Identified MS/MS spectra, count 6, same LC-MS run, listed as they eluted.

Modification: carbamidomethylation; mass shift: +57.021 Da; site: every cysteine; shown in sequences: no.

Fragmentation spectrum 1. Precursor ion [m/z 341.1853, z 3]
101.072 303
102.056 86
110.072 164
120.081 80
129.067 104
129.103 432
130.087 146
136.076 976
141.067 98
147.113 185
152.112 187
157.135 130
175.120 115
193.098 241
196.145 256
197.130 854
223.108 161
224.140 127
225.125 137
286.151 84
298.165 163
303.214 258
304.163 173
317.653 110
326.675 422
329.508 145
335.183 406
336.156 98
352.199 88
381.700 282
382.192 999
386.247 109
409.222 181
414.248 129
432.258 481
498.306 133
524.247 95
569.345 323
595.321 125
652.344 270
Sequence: QLQGYERK (confident, 99%)
Modified residues: none | Mass error: -1.1 ppm | Explained intensity: 66% | Bonds covered: 5 of 7 | Species: Mus musculus
Ions assigned:
101.072: a1
102.056: immonium E
129.103: y1-H2O
130.087: y1-NH3
136.076: immonium Y
147.113: y1
152.112: y2 2+
224.140: b2-H2O
225.125: b2-NH3
286.151: internal ER
298.165: y4 2+
303.214: y2
326.675: y5 2+
335.183: p-H2O 3+
352.199: b3-H2O
381.700: y6-H2O 2+
382.192: y6-NH3 2+
409.222: b4-H2O
414.248: y3-H2O
432.258: y3
595.321: y4
652.344: y5

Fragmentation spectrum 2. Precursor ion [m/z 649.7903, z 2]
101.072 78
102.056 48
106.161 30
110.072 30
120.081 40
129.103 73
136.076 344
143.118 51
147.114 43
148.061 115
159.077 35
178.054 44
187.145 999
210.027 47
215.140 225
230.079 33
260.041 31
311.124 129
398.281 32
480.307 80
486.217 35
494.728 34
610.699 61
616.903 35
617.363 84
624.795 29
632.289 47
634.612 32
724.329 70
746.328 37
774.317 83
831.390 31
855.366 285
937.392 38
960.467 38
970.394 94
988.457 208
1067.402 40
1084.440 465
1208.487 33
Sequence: TLNDMRQEYE (confident, 99%)
Modified residues: none | Mass error: +4.0 ppm | Explained intensity: 75% | Bonds covered: 6 of 9 | Species: Homo sapiens
Ions assigned:
101.072: immonium Q
102.056: immonium E
136.076: immonium Y
148.061: y1
187.145: a2
215.140: b2
230.079: internal ND
311.124: y2
486.217: b8-NH3 2+
494.728: b8 2+
724.329: y5
855.366: y6
970.394: y7
988.457: b8
1067.402: y8-NH3
1084.440: y8

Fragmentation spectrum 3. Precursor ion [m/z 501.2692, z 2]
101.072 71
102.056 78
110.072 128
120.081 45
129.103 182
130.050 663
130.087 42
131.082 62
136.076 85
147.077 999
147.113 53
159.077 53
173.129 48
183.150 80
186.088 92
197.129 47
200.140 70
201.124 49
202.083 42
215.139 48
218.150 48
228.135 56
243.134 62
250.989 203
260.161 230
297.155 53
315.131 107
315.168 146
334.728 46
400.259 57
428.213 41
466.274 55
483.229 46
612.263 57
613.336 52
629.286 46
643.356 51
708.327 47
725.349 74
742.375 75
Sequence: ISNINAEIQ (confident, 99%)
Modified residues: none | Mass error: +4.9 ppm | Explained intensity: 67% | Bonds covered: 5 of 8 | Species: Mus musculus
Ions assigned:
101.072: immonium Q
102.056: immonium E
130.050: y1-NH3
147.077: y1
173.129: a2
186.088: internal NA
200.140: internal NI-CO
201.124: b2
202.083: internal SN
228.135: internal NI
243.134: y2-NH3
260.161: y2
297.155: b3-H2O
315.131: internal NAE
315.168: b3
428.213: internal INAE
613.336: b6
725.349: b7-NH3
742.375: b7

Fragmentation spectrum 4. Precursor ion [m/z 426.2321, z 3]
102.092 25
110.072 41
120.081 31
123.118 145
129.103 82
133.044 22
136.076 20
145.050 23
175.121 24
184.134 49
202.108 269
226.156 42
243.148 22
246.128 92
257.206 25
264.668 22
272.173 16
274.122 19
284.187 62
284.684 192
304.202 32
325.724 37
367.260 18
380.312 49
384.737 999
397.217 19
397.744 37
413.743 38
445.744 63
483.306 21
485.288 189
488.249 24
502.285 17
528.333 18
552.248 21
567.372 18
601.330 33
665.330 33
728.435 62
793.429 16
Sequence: CLLPKIETM[Oxidation]R (probable, 90%)
Modified residues: oxidation on M9 | Mass error: +5.1 ppm | Explained intensity: 14% | Bonds covered: 6 of 9 | Species: Bos taurus
Ions assigned:
133.044: a1
175.121: y1
246.128: a2
274.122: b2
397.217: y6 2+
413.743: y7-CH4SO 2+
445.744: y7 2+
488.249: y4-CH4SO
502.285: y8 2+
552.248: y4
601.330: y5-CH4SO
665.330: y5
793.429: y6

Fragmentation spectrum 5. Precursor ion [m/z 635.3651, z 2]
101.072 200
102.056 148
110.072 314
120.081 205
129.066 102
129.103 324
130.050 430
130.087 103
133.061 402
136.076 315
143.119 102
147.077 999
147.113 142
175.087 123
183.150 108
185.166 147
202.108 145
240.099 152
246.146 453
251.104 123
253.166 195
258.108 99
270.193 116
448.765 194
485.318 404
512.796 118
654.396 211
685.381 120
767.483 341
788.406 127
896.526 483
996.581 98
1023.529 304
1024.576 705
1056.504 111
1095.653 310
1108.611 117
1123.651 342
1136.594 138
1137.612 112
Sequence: IRPISSIEQVQ (confident, 99%)
Modified residues: none | Mass error: +5.3 ppm | Explained intensity: 59% | Bonds covered: 6 of 10 | Species: Mus musculus
Ions assigned:
101.072: immonium Q
102.056: immonium E
129.066: y1-H2O
130.050: y1-NH3
147.077: y1
240.099: internal EQ-H2O
246.146: y2
253.166: b2-NH3
258.108: internal EQ
270.193: b2
448.765: b8 2+
512.796: b9 2+
654.396: b6
767.483: b7
896.526: b8
996.581: a9
1024.576: b9
1095.653: a10
1123.651: b10

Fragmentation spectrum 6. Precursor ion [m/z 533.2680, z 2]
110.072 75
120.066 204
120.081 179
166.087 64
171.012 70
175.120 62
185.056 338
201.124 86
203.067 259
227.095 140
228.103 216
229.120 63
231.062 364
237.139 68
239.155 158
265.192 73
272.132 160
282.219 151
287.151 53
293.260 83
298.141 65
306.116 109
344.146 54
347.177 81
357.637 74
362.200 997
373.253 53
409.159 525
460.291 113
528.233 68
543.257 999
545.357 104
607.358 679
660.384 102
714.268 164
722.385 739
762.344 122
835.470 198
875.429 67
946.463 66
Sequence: DDLDFRLAT (confident, 99%)
Modified residues: none | Mass error: +7.1 ppm | Explained intensity: 37% | Bonds covered: 7 of 8 | Species: Mus musculus
Ions assigned:
120.066: y1
120.081: immonium F
203.067: a2
231.062: b2
344.146: b3
460.291: y4
607.358: y5
722.385: y6
762.344: b6
835.470: y7
875.429: b7
946.463: b8

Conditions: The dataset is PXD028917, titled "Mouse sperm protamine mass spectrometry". Organism(s): Mus musculus. Acid-extracted sperm protein, SDS-PAGE; P1/P2 band excised, reduced, alkylated, digested with trypsin, chymotrypsin or Lys-C; nanoLC C18 on Q Exactive, data-dependent top-15, Orbitrap MS/MS. The sample: material: sperm; extract: acid-extracted protein, gel band of protamine 1 and 2. Proteins were digested with trypsin. Note that the instrument was Q Exactive.